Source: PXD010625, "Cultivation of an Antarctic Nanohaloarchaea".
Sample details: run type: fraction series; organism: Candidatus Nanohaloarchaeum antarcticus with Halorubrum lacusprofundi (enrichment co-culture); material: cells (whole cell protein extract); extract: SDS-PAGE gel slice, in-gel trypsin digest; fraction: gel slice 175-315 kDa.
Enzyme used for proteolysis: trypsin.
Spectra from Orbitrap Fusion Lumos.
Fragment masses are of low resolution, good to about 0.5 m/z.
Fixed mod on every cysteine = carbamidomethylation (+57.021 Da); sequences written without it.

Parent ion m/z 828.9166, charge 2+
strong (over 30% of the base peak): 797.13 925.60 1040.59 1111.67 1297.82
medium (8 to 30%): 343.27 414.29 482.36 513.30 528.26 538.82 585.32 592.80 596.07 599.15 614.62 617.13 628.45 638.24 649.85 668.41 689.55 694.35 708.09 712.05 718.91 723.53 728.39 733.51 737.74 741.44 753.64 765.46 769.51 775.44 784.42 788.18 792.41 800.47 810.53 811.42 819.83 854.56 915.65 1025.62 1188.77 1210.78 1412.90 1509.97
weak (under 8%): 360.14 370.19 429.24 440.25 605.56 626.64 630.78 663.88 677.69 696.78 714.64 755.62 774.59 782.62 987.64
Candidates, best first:
#1 M(ox)PDSVADALLDVAPAR	near certain
Modifications: oxidation on M1
Formula: C70H117N19O25S
Theoretical neutral mass: 1655.8189 Da
Precursor error: -0.1 ppm
Backbone bonds with an ion: 13 of 15
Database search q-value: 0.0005
Residues the ladder does not order: P14-R16
Assignments:
| m/z | ion |
|---|---|
| 343.27 | y(3) |
| 360.14 | b(3) |
| 414.29 | y(4) |
| 429.24 | b(4)-H2O |
| 513.30 | y(5) |
| 528.26 | b(5)-H2O |
| 628.45 | y(6) |
| 723.53 | y(7)-H2O |
| 741.44 | y(7) |
| 755.62 | y(15)^2 |
| 819.83 | precursor-H2O^2 |
| 854.56 | y(8) |
| 925.60 | y(9) |
| 1040.59 | y(10) |
| 1111.67 | y(11) |
| 1210.78 | y(12) |
| 1297.82 | y(13) |
| 1412.90 | y(14) |
| 1509.97 | y(15) |